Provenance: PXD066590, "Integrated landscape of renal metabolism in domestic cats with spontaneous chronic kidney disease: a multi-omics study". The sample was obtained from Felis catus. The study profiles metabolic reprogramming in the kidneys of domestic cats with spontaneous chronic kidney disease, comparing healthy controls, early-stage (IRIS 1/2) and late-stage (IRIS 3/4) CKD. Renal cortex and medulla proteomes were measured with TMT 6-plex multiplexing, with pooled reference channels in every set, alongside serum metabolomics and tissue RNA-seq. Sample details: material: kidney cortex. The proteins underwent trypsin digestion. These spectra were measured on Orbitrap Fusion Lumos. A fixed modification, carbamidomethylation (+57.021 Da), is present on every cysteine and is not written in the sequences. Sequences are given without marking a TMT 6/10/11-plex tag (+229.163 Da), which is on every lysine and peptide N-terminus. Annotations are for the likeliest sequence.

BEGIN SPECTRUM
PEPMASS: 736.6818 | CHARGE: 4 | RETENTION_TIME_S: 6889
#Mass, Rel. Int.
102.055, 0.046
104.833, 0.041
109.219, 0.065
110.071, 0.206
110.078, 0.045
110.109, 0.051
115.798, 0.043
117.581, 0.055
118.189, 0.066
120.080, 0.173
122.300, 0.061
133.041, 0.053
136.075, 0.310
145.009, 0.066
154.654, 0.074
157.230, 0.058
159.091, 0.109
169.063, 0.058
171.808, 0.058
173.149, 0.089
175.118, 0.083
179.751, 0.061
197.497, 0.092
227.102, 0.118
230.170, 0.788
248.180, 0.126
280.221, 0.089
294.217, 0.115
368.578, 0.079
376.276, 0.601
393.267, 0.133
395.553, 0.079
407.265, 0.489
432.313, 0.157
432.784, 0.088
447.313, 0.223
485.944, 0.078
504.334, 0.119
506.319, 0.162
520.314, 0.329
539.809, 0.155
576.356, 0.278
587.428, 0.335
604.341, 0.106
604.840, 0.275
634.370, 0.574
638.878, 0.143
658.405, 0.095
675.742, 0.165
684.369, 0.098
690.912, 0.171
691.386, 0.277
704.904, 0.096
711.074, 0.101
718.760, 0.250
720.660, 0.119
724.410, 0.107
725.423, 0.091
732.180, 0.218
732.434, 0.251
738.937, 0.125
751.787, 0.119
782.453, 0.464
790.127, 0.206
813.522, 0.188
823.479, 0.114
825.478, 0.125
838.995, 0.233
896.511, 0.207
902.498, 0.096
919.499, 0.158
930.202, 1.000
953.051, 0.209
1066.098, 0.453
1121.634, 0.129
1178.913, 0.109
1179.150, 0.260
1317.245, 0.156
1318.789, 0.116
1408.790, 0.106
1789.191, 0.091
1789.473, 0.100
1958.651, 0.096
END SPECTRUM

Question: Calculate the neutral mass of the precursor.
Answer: The value is 2942.698 Da, the product of (m/z − 1.00728) and 4.

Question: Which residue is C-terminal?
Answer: The residue is lysine (K).

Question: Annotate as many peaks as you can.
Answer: 376.276 [y1+]; 447.313 [y2+]; 576.356 [y3+]; 691.386 [y4+]; 919.499 [y6+]; 638.878 [y7++]; 738.937 [y9++]; 782.453 [y10++]; 838.995 [y11++]; 896.511 [y12++]; 953.051 [y13++]; 1066.098 [y15++]; 711.074 [y15+++]; 1179.150 [y17++]; 587.428 [b1+]; 294.217 [b1++]; 813.522 [b3+]; 407.265 [b3++]; 520.314 [b5++]; 634.370 [b7++]; 690.912 [b8++]; 675.742 [b12+++]; 718.760 [b13+++]; 751.787 [b14+++]; 790.127 [b15+++]; 725.423 [b9-H2O++]; 825.478 [b11-H2O++]; 732.180 [p-H2O++++]; 732.434 [p-NH3++++]; 227.102 [int. PE]; 102.055 [Imm-E]; 230.170 [cleaved tag]

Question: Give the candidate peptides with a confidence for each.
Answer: KPEPELDLSSIKEVDEAK - high, 99%

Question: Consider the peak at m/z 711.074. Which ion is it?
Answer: That peak, m/z 711.074, is y15+++: the last 15 residues (PELDLSSIKEVDEAK), charge 3+.

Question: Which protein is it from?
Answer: Calpastatin (CAST, A0ABI7WUM1), residues 387 to 404.

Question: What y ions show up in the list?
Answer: y1, y2, y3, y4, y6, y7, y9, y10, y11, y12, y13, y15 and y17.

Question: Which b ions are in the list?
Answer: b1, b3, b5, b7, b8, b12, b13, b14 and b15.